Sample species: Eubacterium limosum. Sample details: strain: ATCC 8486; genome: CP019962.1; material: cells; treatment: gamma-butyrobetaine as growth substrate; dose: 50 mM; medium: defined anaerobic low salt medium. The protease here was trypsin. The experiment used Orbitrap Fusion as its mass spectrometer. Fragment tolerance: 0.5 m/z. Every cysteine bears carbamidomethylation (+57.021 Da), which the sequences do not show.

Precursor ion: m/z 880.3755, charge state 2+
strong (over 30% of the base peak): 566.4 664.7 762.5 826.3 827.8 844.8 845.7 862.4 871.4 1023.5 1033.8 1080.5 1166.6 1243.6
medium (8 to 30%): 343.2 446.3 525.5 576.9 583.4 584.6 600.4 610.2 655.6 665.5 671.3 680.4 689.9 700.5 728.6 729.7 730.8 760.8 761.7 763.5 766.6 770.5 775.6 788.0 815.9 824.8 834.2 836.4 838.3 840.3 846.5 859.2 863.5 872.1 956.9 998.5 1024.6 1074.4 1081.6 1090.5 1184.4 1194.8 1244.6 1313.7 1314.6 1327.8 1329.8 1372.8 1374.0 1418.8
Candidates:
* IGCDAYGCTPVFEDR (99%)
PTMs: only the fixed ones; Formula: C74H110N20O26S2; Explained intensity: 34%; Cleavages seen: 7 of 14
Fragment ions: y9 at 1080.5; y6 at 762.5; prec-H2O^2+ at 871.4; y10 at 1243.6; y8 at 1023.5; y4 at 566.4; y7 at 863.5; y11 at 1314.6; y10 isotope at 1244.6; y6 isotope at 763.5; y9 isotope at 1081.6; b9 at 998.5; b6 at 680.4; b4 at 446.3; y8 isotope at 1024.6